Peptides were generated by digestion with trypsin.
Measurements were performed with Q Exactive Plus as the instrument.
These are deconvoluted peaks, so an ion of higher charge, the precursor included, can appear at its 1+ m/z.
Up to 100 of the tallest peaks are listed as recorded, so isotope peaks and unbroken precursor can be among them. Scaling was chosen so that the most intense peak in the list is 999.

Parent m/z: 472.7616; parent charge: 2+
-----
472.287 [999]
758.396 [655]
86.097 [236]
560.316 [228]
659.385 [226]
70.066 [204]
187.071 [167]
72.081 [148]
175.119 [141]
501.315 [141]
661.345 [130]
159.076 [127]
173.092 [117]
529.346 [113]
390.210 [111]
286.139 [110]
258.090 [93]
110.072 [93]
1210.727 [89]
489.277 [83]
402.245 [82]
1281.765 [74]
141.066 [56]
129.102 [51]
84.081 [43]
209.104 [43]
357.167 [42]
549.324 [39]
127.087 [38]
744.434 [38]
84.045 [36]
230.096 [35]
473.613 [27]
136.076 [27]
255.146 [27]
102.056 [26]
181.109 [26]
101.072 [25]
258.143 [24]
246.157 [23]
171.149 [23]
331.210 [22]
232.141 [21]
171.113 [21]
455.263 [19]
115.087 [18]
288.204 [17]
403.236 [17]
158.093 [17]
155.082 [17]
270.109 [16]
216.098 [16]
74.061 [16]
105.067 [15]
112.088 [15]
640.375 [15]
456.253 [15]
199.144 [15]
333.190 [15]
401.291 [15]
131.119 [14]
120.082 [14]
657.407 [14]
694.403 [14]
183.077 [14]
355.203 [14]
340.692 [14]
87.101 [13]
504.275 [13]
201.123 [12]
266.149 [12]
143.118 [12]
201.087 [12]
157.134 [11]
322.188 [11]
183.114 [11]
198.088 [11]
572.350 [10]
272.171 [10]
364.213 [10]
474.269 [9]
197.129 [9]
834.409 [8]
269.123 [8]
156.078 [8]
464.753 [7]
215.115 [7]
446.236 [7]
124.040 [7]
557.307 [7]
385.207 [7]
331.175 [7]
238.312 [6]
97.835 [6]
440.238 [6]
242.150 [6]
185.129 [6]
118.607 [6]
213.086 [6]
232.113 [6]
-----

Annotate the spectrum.
y1 (175.119); y2 (232.141); y3 (333.190); y4 (390.210); y5 (489.277); y6 (560.316); y7 (659.385); b2 (187.071); b3 (286.139); b4 (385.207); b5 (456.253); y1-NH3 (158.093); y2-NH3 (215.115); a2 (159.076); a3 (258.143); internal-GTG-H2O (198.088); internal-GTG (216.098); imm(V) (72.081); imm(T) (74.061); imm(E-H2O) (84.045); imm(E) (102.056); imm(R-NH3) (112.088)

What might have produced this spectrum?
{"GEVVAVGTGR": "99%"}